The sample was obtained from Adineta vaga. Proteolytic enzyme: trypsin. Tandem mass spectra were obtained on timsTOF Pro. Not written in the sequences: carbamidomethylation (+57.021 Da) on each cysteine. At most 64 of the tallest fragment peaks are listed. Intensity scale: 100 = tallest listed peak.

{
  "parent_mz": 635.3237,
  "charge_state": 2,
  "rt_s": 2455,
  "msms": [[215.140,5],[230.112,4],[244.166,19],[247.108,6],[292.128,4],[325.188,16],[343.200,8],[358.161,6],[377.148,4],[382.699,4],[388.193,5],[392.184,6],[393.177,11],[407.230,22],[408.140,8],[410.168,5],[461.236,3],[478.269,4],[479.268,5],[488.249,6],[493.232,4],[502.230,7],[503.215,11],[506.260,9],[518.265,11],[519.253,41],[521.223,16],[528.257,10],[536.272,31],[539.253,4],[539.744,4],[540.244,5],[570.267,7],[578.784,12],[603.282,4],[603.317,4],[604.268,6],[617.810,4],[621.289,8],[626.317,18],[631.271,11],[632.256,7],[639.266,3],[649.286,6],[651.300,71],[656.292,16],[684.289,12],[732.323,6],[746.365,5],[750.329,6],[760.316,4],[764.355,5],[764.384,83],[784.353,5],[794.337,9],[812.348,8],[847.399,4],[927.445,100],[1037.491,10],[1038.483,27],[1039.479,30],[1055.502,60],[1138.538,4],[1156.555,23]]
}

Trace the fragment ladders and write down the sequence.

The neutral mass calculated from the precursor m/z 635.3237 and charge 2+ is 1268.633 Da.

Stepping through the y ions from the C-terminus, beginning from water plus a proton (19.018):
y2 244.166: +225.148 = possibly K + P
y3 407.230: +163.064 = Y
y4 536.272: +129.042 = E
y5 651.300: +115.028 = D
y6 764.384: +113.084 = L/I
y7 927.445: +163.061 = Y
y8 1055.502: +128.057 = Q
y9 1156.555: +101.053 = T
The whole peptide (MH+) lies 113.09 above the last y ion, matching L/I

b-ion series, N-terminus onward, starting at 1.007 (a proton):
b2 215.140: +214.133 = possibly L/I + T
b3 343.200: +128.060 = Q
b4 506.260: +163.060 = Y

These singly charged ions give only part of the sequence: LTQYLDEY[225.148 Da]. I and L are not distinguished.

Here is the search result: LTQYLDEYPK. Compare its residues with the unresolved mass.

225.148 Da is PK, whose residues add up to 225.148.
Whole peptide: calculated 1268.629 Da, measured 1268.633.

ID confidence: 99%
Annotation: 215.140 b2; 230.112 int(TQ); 244.166 y2; 292.128 int(QY); 325.188 b3-H2O; 343.200 b3; 358.161 int(LDE); 382.699 y6^2; 392.184 int(YLD); 393.177 int(TQY); 407.230 y3; 408.140 int(DEY); 478.269 a4; 488.249 b4-H2O; 506.260 b4; 518.265 y4-H2O; 521.223 int(YLDE); 528.257 y8^2; 536.272 y4; 570.267 y9-NH3^2; 578.784 y9^2; 626.317 prec-H2O^2; 651.300 y5; 746.365 y6-H2O; 764.384 y6; 927.445 y7; 1037.491 y8-H2O; 1038.483 y8-NH3; 1039.479 y8-NH3 M+1; 1055.502 y8; 1138.538 y9-H2O; 1156.555 y9